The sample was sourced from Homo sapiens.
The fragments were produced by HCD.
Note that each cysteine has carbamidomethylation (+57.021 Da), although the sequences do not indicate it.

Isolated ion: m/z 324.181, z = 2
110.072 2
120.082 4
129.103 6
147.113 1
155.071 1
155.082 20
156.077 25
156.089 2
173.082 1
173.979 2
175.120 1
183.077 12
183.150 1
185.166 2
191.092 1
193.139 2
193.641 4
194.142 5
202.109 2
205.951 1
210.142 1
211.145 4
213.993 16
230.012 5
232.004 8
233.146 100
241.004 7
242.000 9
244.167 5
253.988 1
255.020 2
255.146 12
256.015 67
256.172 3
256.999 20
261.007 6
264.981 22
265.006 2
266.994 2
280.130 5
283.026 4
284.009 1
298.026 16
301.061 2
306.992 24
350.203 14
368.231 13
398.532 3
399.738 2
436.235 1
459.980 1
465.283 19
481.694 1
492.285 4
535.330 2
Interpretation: (pyro)-QAPLVH, 80%; alternatively another sequence or form, 20%
Explained peaks:
156.077: y1
255.146: y2
368.231: y3
465.283: y4
233.146: y4++
183.077: b2
280.130: b3
492.285: b5
155.082: a2
183.150: int. PL-CO
211.145: int. PL
110.072: immonium H